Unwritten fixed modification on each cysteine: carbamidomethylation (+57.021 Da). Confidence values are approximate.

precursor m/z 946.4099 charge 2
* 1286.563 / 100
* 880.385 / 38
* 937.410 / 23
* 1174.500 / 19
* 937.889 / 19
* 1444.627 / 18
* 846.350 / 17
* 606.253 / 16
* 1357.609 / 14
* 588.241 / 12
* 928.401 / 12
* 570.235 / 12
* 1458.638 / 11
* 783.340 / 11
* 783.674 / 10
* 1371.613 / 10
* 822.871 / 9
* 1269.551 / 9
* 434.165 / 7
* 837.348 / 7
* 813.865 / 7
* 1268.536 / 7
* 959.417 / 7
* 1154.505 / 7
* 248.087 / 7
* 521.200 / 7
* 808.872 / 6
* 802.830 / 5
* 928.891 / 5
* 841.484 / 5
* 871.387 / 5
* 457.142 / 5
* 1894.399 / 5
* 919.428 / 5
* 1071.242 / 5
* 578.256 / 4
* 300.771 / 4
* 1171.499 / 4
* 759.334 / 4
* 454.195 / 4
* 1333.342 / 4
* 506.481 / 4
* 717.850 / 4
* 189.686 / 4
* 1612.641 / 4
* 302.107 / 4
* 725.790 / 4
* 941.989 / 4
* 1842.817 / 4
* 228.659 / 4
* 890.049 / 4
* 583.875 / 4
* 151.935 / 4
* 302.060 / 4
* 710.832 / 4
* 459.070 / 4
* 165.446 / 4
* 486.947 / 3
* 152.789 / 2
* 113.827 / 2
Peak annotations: y2 248.087, y3 434.165, y4 521.200, a6 578.256, b6-H2O 588.241, b6 606.253, y14++ 802.830, b15-H2O++ 813.865, b15++ 822.871, y15-H2O++ 837.348, y15++ 846.350, b16-H2O++ 871.387, b16++ 880.385, precursor-H2O++ 937.410, precursor-NH3++ 937.889, y8 959.417, b11 1171.499, y11-H2O 1268.536, y11-NH3 1269.551, y11 1286.563, y12 1357.609, b13 1371.613, y13 1444.627, b14 1458.638
Candidate peptides: {"LSSCSAPTETHSLSWDN": "almost certain"}
Molecular formula: C78H118N22O31S; Calculated monoisotopic mass: 1890.8054 Da; Intensity explained: 65%; Backbone bonds with an ion: 11 of 16; Neutral mass: 1890.805 Da; Order not shown by the fragments: L1-S2, P7-E9, T10-H11, S12-L13

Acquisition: The spectra were recorded with HCD fragmentation. These are synthetic peptides, not a digest.